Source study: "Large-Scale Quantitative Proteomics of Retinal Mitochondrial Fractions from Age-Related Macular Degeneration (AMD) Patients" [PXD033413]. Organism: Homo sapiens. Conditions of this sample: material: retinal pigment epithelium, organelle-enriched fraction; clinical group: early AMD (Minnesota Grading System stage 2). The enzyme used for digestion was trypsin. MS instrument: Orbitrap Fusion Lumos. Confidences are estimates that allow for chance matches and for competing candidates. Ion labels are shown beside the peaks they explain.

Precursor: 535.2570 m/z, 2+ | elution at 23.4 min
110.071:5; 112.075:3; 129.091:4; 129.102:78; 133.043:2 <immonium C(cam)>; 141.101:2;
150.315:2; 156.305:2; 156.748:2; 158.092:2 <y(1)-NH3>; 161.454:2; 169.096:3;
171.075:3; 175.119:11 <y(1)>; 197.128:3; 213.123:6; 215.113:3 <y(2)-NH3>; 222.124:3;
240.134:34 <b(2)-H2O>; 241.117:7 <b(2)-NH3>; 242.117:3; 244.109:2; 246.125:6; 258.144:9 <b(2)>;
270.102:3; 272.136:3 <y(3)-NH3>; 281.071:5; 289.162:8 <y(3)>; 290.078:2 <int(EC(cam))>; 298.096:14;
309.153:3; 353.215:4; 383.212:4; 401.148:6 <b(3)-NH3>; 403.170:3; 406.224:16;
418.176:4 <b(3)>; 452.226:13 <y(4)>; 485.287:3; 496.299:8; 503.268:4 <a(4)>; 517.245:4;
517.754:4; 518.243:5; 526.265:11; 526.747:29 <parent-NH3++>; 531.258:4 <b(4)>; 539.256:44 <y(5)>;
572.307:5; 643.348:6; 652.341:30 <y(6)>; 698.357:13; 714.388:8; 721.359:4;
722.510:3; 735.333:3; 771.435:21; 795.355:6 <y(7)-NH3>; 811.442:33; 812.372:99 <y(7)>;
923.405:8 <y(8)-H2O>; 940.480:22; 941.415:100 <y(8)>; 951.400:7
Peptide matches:
- KEC(cam)LSYGGR (confidence 99%)
PTMs: carbamidomethylation on C3
Precursor mass error: -2.6 ppm
Backbone bonds with an ion: 7 of 8
From protein: Electrogenic sodium bicarbonate cotransporter 4 (SLC4A5, Q9BY07)